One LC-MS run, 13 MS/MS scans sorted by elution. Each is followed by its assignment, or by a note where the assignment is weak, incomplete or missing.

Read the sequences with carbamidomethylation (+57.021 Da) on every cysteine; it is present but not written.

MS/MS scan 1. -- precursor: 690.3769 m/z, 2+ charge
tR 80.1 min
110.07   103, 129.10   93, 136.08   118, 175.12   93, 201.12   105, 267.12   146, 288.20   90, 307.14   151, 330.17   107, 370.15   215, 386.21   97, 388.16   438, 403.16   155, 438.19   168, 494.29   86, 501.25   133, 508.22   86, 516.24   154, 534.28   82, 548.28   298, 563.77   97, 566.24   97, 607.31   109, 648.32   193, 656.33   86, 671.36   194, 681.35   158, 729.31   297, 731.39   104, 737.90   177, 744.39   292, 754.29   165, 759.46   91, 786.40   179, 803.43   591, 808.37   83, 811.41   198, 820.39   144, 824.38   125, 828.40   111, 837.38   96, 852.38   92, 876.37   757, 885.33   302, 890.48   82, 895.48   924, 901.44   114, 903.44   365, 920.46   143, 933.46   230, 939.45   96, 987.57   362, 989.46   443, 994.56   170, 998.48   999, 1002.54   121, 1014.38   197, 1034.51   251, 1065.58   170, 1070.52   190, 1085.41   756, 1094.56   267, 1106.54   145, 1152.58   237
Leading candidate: NTVAVPLHWSQK
Confidence in the match: possible
Alternative assignments: none
Matched peaks: {"y7": 895.48, "y4": 548.28, "y9": 1065.58, "y8": 994.56, "H immonium": 110.07, "b4": 386.21, "y1-H2O": 129.10}
Likely interfering peptide: SYHIFYQMCK, charge 2, m/z 688.81; its peaks: y2 307.14, b3 388.16, y3 438.19, b4 501.25, y4 566.24, b5 648.32, y5 729.31, y6 876.37, y7 989.46

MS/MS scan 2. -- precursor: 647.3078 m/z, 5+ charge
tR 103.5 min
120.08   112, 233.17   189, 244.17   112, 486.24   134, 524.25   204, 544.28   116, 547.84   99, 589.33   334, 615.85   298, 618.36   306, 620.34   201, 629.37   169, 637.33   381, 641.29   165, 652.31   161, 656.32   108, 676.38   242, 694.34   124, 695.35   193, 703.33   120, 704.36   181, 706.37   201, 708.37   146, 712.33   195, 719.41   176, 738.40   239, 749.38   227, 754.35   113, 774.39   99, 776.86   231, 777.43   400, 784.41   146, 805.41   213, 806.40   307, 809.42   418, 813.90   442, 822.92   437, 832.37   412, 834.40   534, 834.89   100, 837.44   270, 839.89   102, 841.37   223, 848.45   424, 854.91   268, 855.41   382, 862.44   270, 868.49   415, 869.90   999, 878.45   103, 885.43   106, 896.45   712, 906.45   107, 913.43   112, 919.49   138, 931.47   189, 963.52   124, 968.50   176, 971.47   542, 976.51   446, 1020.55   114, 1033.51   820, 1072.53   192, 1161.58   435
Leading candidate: GHAAGTSGGPGDHLHATPGM(ox)FVQHSTAIFSDR
Confidence in the match: probable
Alternative assignments: none
Matched peaks: {"y9": 1033.51, "y8": 896.45, "y15-CH4SO++": 822.92, "y10": 1161.58, "y7": 809.42, "b11-H2O": 832.37, "y15++ isotope": 855.41, "y5": 637.33, "y15++": 854.91, "y4": 524.25, "b16++": 712.33, "y12-H2O++": 695.35, "y12++": 704.36, "y6": 708.37, "b16-H2O++": 703.33, "y26+++": 913.43, "F immonium": 120.08, "y8-H2O": 878.45, "b19++": 839.89}

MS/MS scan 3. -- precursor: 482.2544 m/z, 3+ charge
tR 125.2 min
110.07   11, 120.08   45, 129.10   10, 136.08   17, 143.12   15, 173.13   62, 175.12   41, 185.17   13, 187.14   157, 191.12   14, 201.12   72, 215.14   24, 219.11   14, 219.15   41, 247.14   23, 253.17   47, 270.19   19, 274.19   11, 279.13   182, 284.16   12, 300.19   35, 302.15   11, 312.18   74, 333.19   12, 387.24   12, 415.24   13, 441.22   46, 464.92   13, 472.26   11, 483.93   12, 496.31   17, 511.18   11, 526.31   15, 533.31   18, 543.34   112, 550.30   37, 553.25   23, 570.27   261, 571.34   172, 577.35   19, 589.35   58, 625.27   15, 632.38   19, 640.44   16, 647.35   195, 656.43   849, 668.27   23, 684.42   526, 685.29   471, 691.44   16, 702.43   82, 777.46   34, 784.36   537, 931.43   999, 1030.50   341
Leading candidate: TLSLVFVDEEHR
Confidence in the match: confident
Alternative assignments: none
Matched peaks: {"y7": 931.43, "y6": 784.36, "y5": 685.29, "y8": 1030.50, "y4": 570.27, "a2": 187.14, "y2": 312.18, "internal LS": 201.12, "internal LS-CO": 173.13, "y3": 441.22, "F immonium": 120.08, "internal VF-CO": 219.15, "y1": 175.12, "internal SLV": 300.19, "b2": 215.14, "internal VF": 247.14, "y5-NH3": 668.27, "b5-H2O": 496.31, "b3-H2O": 284.16, "H immonium": 110.07, "internal DEEH": 511.18}

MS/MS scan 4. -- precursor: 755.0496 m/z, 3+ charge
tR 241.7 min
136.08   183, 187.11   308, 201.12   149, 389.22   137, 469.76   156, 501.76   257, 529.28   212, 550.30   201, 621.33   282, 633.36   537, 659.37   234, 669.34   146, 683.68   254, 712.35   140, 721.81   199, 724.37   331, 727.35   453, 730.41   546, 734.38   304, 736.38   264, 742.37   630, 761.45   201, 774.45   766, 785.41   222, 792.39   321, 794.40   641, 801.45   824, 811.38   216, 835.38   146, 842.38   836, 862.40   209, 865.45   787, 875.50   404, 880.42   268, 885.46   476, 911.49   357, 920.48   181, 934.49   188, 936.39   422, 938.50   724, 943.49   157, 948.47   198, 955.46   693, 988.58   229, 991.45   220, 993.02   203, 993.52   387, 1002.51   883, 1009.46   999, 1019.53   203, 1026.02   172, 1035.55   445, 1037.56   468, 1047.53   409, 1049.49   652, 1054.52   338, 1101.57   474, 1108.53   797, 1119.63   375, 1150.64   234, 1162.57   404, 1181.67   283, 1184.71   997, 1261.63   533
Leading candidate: DVYDADKELLVHAAM(ox)TALGSK
Confidence in the match: probable
Alternative assignments: none
Matched peaks: {"y10": 1002.51, "y9-CH4SO": 801.45, "y9": 865.45, "y10-CH4SO": 938.50, "b9": 1049.49, "y8": 794.40, "y8-CH4SO": 730.41, "b11": 1261.63, "y11": 1101.57, "b8": 936.39, "b10": 1162.57, "y18-CH4SO++": 911.49, "a2": 187.11, "y10++": 501.76, "y19+++": 683.68, "y7-CH4SO": 659.37, "y18-H2O++": 934.49, "Y immonium": 136.08, "y18++": 943.49, "y10-CH4SO++": 469.76}

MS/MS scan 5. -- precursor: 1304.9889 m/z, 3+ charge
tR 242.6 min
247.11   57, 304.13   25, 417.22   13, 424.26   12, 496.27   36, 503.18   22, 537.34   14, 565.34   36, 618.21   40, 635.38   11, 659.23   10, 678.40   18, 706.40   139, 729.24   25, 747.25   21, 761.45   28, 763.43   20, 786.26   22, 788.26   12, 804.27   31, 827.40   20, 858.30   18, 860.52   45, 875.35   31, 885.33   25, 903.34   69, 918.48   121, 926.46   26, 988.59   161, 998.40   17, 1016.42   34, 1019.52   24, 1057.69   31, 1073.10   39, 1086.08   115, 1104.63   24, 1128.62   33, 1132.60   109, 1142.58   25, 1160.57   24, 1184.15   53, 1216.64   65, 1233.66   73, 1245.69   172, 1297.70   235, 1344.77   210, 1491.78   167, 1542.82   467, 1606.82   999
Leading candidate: RGPANPLPDTIIVM(ox)DPKPEIPVVQPEEM(ox)DEGVLGPM
Confidence in the match: probable
Alternative assignments: none
Matched peaks: {"b15": 1606.82, "b15-CH4SO": 1542.82, "b24++": 1297.70, "b13": 1344.77, "b12": 1245.69, "b14": 1491.78, "b7": 706.40, "b9": 918.48, "b20++": 1086.08, "b11": 1132.60, "b23++": 1233.66, "y2": 247.11, "b22++": 1184.15, "internal PEEM(ox)D": 618.21, "internal PKPEI": 565.34, "b5": 496.27, "y3": 304.13, "b10": 1019.52, "internal PEEM(ox)": 503.18, "internal PEEM(ox)DE": 747.25, "a7": 678.40, "y4": 417.22, "internal PVVQ": 424.26, "internal PEIPVV": 635.38}

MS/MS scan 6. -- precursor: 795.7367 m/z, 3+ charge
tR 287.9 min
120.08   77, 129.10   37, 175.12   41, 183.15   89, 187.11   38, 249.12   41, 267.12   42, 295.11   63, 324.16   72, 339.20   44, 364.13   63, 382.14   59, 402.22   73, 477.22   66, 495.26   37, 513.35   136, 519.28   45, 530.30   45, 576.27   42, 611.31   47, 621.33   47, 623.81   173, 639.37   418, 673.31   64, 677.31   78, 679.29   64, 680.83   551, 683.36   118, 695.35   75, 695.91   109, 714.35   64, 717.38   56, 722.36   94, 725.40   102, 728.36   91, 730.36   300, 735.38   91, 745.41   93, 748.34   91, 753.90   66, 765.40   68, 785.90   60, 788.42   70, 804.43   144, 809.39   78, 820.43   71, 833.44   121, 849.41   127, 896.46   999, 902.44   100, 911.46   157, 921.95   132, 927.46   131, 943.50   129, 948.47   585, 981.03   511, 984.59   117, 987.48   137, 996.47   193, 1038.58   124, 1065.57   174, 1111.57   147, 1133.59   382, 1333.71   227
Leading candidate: M(ox)FSLVPPEPEEAVFLHNVWK
Confidence in the match: probable
Alternative assignments: none
Matched peaks: {"y15++": 896.46, "b9-H2O": 996.47, "b16-H2O++": 911.46, "y7": 943.50, "y5": 683.36, "F immonium": 120.08, "internal PPE": 324.16, "b4-H2O": 477.22, "b3-H2O": 364.13, "b2": 295.11, "b3": 382.14, "a2": 267.12, "y1-H2O": 129.10}

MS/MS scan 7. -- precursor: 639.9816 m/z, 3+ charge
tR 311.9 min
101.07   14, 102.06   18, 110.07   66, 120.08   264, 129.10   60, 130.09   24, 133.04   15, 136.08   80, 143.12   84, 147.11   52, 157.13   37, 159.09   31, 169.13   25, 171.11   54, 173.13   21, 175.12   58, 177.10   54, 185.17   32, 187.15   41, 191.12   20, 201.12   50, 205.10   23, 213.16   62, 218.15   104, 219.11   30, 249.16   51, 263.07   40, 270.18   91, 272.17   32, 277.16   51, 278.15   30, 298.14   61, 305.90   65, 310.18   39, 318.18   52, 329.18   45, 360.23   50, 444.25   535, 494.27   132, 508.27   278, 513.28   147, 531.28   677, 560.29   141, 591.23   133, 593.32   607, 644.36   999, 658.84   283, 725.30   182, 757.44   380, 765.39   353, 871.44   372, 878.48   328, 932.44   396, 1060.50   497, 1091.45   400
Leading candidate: GFLYM(ox)DAFEALLSPEAK
Confidence in the match: confident
Alternative assignments: none
Matched peaks: {"y6": 644.36, "y5": 531.28, "y4": 444.25, "y7": 757.44, "F immonium": 120.08, "b6-H2O": 725.30, "y5-H2O": 513.28, "y2": 218.15, "Y immonium": 136.08, "internal PEA": 298.14, "y1-H2O": 129.10, "a2": 177.10, "b3": 318.18, "y1": 147.11, "internal LY-CO": 249.16, "internal LY": 277.16, "y2-NH3": 201.12, "y3-H2O": 329.18, "internal M(ox)D": 263.07, "internal AF": 219.11, "y1-NH3": 130.09, "b2": 205.10, "internal AF-CO": 191.12, "E immonium": 102.06}

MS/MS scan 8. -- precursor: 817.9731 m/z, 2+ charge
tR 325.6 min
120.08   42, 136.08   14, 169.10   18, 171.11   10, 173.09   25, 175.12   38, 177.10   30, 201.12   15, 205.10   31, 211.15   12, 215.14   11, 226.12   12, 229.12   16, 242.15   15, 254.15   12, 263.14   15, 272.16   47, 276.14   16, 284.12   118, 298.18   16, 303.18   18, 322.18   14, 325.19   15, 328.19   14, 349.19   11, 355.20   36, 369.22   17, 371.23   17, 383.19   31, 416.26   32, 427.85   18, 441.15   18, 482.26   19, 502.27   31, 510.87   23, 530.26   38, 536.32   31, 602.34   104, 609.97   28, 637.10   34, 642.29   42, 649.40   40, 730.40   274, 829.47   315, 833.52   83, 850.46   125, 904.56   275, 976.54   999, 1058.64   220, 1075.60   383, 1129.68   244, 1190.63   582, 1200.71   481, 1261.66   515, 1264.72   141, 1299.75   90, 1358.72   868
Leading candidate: TAVVAAM(ox)AAALITLFR
Confidence in the match: probable
Alternative assignments: none
Matched peaks: {"y12-CH4SO": 1200.71, "y8": 904.56, "y11-CH4SO": 1129.68, "y10-CH4SO": 1058.64, "y12": 1264.72, "y7": 833.52, "b3": 272.16, "F immonium": 120.08, "y5": 649.40, "y1": 175.12, "y4": 536.32, "b2": 173.09, "b4": 371.23, "y2": 322.18, "b3-H2O": 254.15}

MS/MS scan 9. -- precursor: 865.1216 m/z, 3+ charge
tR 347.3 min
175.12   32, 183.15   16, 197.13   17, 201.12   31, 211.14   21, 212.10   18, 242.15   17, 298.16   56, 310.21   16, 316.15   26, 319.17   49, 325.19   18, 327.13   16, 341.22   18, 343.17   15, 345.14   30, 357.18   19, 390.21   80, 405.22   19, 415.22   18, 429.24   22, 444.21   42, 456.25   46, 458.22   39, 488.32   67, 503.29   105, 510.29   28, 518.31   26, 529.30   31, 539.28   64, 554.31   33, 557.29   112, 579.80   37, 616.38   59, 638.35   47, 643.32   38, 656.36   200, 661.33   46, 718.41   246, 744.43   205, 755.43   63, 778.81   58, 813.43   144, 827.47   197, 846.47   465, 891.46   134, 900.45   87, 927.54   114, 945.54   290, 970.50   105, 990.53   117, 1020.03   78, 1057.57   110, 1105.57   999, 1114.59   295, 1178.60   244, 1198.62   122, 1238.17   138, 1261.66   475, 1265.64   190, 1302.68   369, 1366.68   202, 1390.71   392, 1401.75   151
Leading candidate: GTLM(ox)ELGISPIVTSGMVM(ox)QLLAGSR
Confidence in the match: confident
Alternative assignments: none
Matched peaks: {"y13-CH4SO": 1302.68, "y11": 1178.60, "y7": 744.43, "y13": 1366.68, "y12": 1265.64, "y14-CH4SO": 1401.75, "b8-H2O": 813.43, "y8": 891.46, "y9": 990.53, "y5": 503.29, "b9-H2O": 900.45, "y4": 390.21, "y6": 616.38, "y3": 319.17, "b6": 661.33, "b6-H2O": 643.32, "y1": 175.12, "internal LAG": 242.15, "internal PIV": 310.21}

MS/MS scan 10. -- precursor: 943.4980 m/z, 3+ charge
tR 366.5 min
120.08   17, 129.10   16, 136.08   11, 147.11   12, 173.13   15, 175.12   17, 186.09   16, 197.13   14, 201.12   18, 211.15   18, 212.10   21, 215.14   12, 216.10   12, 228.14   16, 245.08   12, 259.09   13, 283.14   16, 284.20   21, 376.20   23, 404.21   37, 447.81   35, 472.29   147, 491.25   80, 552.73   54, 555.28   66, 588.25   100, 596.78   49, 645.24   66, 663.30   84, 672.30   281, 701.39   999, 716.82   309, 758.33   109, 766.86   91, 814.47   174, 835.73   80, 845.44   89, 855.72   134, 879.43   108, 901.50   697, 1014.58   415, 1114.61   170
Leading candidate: NASQEDLQAM(ox)ASVAVLAVLSIPISGAEK
Confidence in the match: probable
Alternative assignments: none
Matched peaks: {"y7": 701.39, "y9": 901.50, "y10": 1014.58, "y8": 814.47, "b7": 758.33, "y5": 491.25, "internal PISGAE": 555.28, "b6": 645.24, "y4": 404.21, "internal AVL": 284.20, "internal LS": 201.12, "internal IP": 211.15, "y1-H2O": 129.10, "b2": 186.09, "internal LS-CO": 173.13, "y1": 147.11, "internal ED": 245.08, "internal SQ": 216.10}

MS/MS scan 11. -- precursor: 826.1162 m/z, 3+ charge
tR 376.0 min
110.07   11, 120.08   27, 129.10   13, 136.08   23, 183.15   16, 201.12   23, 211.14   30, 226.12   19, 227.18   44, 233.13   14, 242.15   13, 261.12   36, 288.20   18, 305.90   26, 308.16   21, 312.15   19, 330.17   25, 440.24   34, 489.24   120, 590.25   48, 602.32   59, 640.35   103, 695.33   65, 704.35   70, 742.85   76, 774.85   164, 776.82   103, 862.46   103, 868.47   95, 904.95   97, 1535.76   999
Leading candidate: LILPYLDIPLMYYDLSIQHR
Confidence in the match: probable
Alternative assignments: none
Matched peaks: {"y12": 1535.76, "internal PYLD": 489.24, "y5": 640.35, "y7": 868.47, "internal PYLDI": 602.32, "b2": 227.18, "internal PY": 261.12, "y3": 440.24, "internal LP": 211.14, "Y immonium": 136.08, "internal LS": 201.12, "internal LP-CO": 183.15, "internal PY-CO": 233.13, "internal IQ": 242.15, "H immonium": 110.07}

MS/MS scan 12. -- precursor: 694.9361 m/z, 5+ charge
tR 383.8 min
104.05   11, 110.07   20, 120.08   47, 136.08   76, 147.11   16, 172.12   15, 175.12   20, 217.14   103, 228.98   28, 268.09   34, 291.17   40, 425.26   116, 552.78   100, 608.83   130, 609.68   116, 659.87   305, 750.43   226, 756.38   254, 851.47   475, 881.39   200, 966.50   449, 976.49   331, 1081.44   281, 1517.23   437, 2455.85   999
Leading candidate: MLTPMEVAHSFVYQYYYMLHDTPLDLHR
Confidence in the match: possible
Alternative assignments: none
Matched peaks: {"y7": 851.47, "y8": 966.50, "y6": 750.43, "y10++": 608.83, "y3": 425.26, "a2": 217.14, "Y immonium": 136.08, "F immonium": 120.08, "y1": 175.12, "H immonium": 110.07, "M immonium": 104.05}

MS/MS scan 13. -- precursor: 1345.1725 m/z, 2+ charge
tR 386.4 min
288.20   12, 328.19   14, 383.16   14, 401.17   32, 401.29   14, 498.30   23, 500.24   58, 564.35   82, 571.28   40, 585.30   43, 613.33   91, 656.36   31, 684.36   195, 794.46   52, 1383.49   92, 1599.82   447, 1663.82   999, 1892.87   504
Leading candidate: GDVEVLAINDPFM(ox)SLDYMVYLLR
Confidence in the match: probable
Alternative assignments: none
Matched peaks: {"y13": 1663.82, "y13-CH4SO": 1599.82, "b7": 684.36, "b6": 613.33, "y4": 564.35, "b5": 500.24, "y6": 794.46, "b4": 401.17, "a7": 656.36, "internal VEV": 328.19, "b4-H2O": 383.16, "y3": 401.29, "y2": 288.20}

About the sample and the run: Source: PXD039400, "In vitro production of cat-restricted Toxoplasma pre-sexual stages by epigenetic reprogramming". The study covers Homo sapiens and Toxoplasma gondii RH. Recorded for this sample: strain: RH AP2XII-1 mAID / AP2XI-2 mAID; material: infected human foreskin fibroblast cells; genotype: AP2XII-1 and AP2XI-2 conditional double knockdown (auxin-inducible degron); treatment: indole-3-acetic acid (AP2 depletion); time: 48 h; medium: DMEM with 10% fetal bovine serum. enzyme=trypsin. Instrument | Q Exactive HF.